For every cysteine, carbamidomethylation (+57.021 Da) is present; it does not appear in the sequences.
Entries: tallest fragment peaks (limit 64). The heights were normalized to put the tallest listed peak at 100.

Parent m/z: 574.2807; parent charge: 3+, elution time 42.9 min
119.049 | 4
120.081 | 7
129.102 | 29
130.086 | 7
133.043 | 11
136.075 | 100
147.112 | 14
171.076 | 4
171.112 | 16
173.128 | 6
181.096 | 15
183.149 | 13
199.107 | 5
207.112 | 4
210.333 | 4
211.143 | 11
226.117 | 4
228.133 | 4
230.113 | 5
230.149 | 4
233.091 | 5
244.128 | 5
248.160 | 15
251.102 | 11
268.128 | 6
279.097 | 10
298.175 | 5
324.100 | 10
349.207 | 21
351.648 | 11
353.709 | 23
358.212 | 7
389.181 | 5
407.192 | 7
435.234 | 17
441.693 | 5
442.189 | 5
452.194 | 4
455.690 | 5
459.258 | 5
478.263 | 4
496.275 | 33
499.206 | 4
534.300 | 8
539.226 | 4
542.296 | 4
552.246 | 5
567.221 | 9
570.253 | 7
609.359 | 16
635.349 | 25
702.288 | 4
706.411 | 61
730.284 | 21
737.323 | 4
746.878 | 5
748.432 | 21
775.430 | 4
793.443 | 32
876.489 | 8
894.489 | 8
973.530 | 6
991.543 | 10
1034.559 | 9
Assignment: YDKYCPTSPLFTTK
Posterior probability: 0.99
Runners-up: none found
Modified residues: only the fixed ones | Chemical formula: C79H117N17O24S | Monoisotopic mass: 1719.8178 Da | Precursor mass error: +1.4 ppm | Share of listed intensity explained: 78% | Residues whose order the peaks leave open: Y1-D2
Matched peaks:
- imm F, 120.081
- y1-H2O, 129.102
- y1-NH3, 130.086
- imm C(cam), 133.043
- imm Y, 136.075
- y1, 147.112
- internal PT-CO, 171.112
- internal PT-H2O, 181.096
- internal PL-CO, 183.149
- internal PT, 199.107
- internal PL, 211.143
- y2-H2O, 230.149
- internal DK, 244.128
- y2, 248.160
- a2, 251.102
- b2, 279.097
- internal SPL, 298.175
- internal YC, 324.100
- y3, 349.207
- y6++, 353.709
- internal PLF, 358.212
- b3-H2O, 389.181
- b3, 407.192
- internal KYC, 452.194
- b7-H2O++, 455.690
- internal PLFT, 459.258
- y4-H2O, 478.263
- y4, 496.275
- b8-H2O++, 499.206
- b4-H2O, 552.246
- internal DKYC, 567.221
- b4, 570.253
- y5, 609.359
- a5, 702.288
- y6, 706.411
- b5, 730.284
- y7-H2O, 775.430
- y7, 793.443
- y8, 894.489
- y9-H2O, 973.530
- y9, 991.543

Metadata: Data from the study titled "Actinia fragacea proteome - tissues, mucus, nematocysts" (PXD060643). Sample source (organism): Actinia fragacea. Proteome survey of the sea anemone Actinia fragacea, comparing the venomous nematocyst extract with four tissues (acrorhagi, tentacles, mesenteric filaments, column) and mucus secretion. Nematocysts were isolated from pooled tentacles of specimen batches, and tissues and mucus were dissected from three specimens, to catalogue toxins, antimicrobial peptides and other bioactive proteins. Sample details: material: nematocysts; extract: SDT buffer protein extract, trypsin digest. Peptides were generated by digestion with trypsin. Instrument used: Q Exactive HF.